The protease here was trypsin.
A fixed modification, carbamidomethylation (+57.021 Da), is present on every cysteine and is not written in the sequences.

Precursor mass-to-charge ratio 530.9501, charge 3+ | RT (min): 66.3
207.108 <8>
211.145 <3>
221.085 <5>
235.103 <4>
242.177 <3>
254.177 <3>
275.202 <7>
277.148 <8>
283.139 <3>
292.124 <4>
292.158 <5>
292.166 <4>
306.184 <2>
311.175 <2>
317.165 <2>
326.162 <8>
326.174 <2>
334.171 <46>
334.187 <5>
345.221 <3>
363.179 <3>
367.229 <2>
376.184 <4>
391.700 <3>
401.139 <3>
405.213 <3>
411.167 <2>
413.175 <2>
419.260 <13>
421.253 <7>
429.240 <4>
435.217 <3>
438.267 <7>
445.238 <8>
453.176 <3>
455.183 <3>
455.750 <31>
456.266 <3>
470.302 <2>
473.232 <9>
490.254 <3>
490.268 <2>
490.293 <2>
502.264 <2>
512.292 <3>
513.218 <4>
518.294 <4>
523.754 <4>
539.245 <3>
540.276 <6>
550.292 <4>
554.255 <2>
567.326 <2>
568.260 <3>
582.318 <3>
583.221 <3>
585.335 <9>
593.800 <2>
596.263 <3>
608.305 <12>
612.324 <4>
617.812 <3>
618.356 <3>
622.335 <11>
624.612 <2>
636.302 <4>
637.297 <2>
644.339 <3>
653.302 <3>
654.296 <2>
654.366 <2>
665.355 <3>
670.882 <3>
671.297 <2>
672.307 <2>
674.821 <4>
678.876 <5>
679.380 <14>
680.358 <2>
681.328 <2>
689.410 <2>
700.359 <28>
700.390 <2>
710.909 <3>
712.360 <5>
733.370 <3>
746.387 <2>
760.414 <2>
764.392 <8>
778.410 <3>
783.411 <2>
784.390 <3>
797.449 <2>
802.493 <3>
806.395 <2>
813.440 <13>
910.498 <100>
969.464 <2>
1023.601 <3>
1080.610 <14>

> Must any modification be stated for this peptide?
No.

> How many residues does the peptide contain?
Residues: 13.

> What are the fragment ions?
y2 +KK 275.202; y3 +Y 438.267; y4 +F 585.335; y5 +D 700.359; y6 +L 813.440; y7 +P 910.498; y7²⁺ 455.750; y8²⁺ +L 512.292; y9 +G 1080.610; y10²⁺ +Y 622.335; y11²⁺ +L 678.876; y12²⁺ +Y 760.414; b2 +AY 235.103; b7 778.410; y4-H2O 567.326; a2 207.108; internal LYG 334.171; internal LDF 376.184; internal PLDF 473.232; internal LDFY 539.245; internal DFYK 554.255; internal PLDFY 636.302; internal PLDFYK 764.392

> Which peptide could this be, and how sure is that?
AYLYGLPLDFYKK (secure)

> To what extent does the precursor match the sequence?
Since the calculated m/z is 530.9571, the error works out to -13.1 ppm.

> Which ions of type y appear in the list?
y2, y3, y4, y5, y6, y7, y8, y9, y10, y11 and y12.

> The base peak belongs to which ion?
m/z 910.498 is y7: the last 7 residues (PLDFYKK), charge 1+.